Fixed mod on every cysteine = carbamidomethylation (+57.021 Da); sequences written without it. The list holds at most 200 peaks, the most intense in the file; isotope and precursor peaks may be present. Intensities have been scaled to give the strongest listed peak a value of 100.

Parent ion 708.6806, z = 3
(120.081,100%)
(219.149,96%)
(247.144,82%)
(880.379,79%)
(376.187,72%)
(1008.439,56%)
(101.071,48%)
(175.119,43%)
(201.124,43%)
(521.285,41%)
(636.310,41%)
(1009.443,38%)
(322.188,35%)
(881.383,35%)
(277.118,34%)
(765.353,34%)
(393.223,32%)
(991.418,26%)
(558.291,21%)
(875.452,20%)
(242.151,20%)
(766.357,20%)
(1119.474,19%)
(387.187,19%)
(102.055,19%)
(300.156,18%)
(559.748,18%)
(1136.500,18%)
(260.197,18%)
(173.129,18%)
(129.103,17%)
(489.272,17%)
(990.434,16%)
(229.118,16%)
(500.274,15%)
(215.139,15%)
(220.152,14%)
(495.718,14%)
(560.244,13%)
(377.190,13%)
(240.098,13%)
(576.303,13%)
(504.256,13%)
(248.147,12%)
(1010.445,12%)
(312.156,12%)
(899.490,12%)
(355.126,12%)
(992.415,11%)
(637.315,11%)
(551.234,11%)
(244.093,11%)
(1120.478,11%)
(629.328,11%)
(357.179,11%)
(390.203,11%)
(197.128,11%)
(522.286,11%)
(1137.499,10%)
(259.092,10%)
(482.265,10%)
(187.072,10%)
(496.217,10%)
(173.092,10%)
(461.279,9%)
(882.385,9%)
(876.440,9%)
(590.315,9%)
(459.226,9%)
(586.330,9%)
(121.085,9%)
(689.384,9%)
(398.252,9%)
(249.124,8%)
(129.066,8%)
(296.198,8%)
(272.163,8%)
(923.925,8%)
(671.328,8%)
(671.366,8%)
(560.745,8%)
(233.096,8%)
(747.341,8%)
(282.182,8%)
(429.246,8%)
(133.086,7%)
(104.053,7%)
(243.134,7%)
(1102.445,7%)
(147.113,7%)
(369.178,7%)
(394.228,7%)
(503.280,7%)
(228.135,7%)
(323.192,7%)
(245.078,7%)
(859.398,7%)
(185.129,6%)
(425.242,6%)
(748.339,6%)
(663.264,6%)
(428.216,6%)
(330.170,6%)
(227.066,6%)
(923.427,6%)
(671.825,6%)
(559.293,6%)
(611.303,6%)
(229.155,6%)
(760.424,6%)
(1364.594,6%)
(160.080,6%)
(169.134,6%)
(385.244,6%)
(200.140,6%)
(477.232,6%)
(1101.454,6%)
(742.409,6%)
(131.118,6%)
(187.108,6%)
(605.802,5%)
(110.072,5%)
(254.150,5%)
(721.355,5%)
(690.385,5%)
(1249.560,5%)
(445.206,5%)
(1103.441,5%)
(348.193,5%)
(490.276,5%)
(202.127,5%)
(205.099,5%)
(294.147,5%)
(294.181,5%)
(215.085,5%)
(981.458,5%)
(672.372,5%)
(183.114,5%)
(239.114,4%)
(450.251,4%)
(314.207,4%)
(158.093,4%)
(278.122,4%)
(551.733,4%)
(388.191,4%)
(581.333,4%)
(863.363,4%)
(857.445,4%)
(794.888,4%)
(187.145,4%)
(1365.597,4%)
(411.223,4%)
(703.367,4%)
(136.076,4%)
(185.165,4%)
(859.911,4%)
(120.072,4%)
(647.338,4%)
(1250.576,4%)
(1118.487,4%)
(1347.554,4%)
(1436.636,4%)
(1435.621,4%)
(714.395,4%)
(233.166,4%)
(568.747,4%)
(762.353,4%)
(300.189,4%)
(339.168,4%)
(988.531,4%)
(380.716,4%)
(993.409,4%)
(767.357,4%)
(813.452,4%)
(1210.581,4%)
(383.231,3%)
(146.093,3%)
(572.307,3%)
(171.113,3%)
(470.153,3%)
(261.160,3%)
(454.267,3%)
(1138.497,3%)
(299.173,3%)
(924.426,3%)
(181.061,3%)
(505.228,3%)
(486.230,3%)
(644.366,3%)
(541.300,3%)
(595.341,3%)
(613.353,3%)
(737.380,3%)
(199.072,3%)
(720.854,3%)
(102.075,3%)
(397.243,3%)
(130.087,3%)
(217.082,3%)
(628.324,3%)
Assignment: VFEISLADLQQDEDQAFR
How sure: 0.99
Modified residues: none
Monoisotopic mass: 2123.0171 Da
Error: +1.3 ppm
Matched intensity: 72%
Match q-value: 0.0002
Measured neutral mass: 2123.020 Da
Assignments:
101.071  immonium Q
102.055  immonium E
102.075  immonium Q iso1
120.081  immonium F
121.085  immonium F iso1
158.093  y1-NH3+
173.129  IS-CO internal
175.119  y1+
183.114  IS-H2O internal
185.129  LA internal
187.072  AD internal
201.124  IS internal
202.127  IS internal iso1
215.139  EI-CO internal
217.082  DE-CO internal
219.149  a2+
220.152  a2+ iso1
227.066  DE-H2O internal
229.118  DL internal
242.151  LQ internal
243.134  EI internal
244.093  QD internal
245.078  DE internal
247.144  b2+
248.147  b2+ iso1
249.124  FE-CO internal
254.150  SLA-H2O internal
272.163  SLA internal
277.118  FE internal
278.122  FE internal iso1
296.198  ISL-H2O internal
300.156  LAD internal
314.207  ISL internal
322.188  y2+
323.192  y2+ iso1
348.193  a3+
357.179  DLQ internal
376.187  b3+
377.190  b3+ iso1
385.244  ISLA internal
387.187  SLAD internal
388.191  SLAD internal iso1
390.203  FEI internal
393.223  y3+
394.228  y3+ iso1
428.216  ADLQ internal
461.279  a4+
477.232  FEIS internal
489.272  b4+
490.276  b4+ iso1
495.718  y8-H2O++
496.217  y8-H2O++ iso1
504.256  y4-NH3+
521.285  y4+
522.286  y4+ iso1
558.291  b5-H2O+
559.293  b5-H2O+ iso1
559.748  y9-H2O++
560.244  y9-H2O++ iso1
560.745  y9-H2O++ iso2
568.747  y9++
576.303  b5+
636.310  y5+
637.315  y5+ iso1
689.384  b6+
690.385  b6+ iso1
742.409  b7-H2O+
747.341  y6-H2O+
748.339  y6-H2O+ iso1
760.424  b7+
765.353  y6+
766.357  y6+ iso1
767.357  y6+ iso2
857.445  b8-H2O+
875.452  b8+
880.379  y7+
881.383  y7+ iso1
882.385  y7+ iso2
988.531  b9+
990.434  y8-H2O+
991.418  y8-NH3+
992.415  y8-NH3+ iso1
993.409  y8-NH3+ iso2
1008.439  y8+
1009.443  y8+ iso1
1010.445  y8+ iso2
1118.487  y9-H2O+
1119.474  y9-NH3+
1120.478  y9-NH3+ iso1
1136.500  y9+
1137.499  y9+ iso1
1138.497  y9+ iso2

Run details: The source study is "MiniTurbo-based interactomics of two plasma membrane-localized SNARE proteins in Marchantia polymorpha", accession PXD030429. The sample was sourced from Marchantia polymorpha. Digestion was done with trypsin. The peptide ions were fragmented by HCD; the mass spectrometer was Q Exactive.